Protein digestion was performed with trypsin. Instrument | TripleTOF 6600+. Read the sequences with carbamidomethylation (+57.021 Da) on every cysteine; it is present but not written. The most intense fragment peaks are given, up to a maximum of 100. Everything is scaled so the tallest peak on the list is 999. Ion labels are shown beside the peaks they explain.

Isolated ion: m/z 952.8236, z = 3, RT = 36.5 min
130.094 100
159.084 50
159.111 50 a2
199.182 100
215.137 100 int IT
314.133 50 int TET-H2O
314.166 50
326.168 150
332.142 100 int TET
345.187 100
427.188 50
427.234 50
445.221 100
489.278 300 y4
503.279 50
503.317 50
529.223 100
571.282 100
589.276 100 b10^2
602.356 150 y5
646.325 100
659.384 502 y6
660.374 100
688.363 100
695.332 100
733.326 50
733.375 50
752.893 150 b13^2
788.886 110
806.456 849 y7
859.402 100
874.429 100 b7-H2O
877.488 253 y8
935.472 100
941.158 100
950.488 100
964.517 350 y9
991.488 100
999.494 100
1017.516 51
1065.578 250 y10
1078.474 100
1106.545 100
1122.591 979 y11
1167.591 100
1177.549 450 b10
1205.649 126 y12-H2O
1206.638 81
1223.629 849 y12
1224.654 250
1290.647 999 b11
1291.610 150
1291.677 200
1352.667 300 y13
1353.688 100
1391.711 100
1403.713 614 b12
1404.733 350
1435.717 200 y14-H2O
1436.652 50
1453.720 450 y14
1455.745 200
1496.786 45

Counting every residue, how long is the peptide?
Its length is 26 residues.

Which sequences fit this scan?
1. VSSWFREGDIIITETGTSAFGIVQSR [99%]

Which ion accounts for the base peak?
Ion b11 is the peak at m/z 1290.647: the first 11 residues (VSSWFREGDII), charge 1+.